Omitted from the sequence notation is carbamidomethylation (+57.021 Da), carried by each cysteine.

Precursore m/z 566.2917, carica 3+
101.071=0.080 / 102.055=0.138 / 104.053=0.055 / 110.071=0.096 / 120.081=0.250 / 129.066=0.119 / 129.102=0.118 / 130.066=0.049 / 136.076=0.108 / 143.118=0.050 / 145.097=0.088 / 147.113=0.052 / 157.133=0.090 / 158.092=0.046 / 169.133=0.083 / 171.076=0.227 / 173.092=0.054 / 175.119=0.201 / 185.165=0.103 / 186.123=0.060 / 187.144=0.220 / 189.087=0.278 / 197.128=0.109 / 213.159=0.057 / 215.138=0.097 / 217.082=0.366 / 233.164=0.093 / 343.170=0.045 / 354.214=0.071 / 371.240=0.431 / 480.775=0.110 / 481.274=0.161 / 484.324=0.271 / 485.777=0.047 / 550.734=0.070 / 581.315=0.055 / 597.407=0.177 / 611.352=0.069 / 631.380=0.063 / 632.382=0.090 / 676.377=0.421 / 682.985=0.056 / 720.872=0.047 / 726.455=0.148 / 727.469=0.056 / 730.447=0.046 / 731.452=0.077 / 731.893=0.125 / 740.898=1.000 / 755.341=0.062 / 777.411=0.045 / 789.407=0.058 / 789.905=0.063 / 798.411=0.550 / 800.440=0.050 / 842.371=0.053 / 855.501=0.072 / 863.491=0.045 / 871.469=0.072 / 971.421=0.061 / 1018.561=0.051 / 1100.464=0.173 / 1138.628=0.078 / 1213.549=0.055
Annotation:
175.119: y(1) +R
371.240: y(3) +PV
186.123: y(3)++
484.324: y(4) +L
597.407: y(5) +I
726.455: y(6) +E
1138.628: y(9) +PWE
676.377: y(11)++ +GR
740.898: y(12)++ +E
798.411: y(13)++ +D
217.082: b(2) +TD
842.371: b(7)
971.421: b(8) +E
1100.464: b(9) +E
550.734: b(9)++
1213.549: b(10) +I
158.092: y(1)-NH3
354.214: y(3)-NH3
731.893: y(12)-H2O++
789.407: y(13)-H2O++
789.905: y(13)-NH3++
189.087: a(2)
169.133: PV-CO internal
197.128: PV internal
343.170: EGR internal
102.055: imm. E
Candidate peptides:
1. TDEGRPWEEILPVR [high, 99%]
PTMs: none; Elemental formula: C75H117N21O24; Error: -2.8 ppm

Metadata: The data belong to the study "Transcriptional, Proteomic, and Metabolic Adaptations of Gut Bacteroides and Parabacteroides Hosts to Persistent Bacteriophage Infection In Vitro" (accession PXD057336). The peptides come from proteins digested with trypsin. Recorded with HCD fragmentation (instrument: Orbitrap Exploris 480).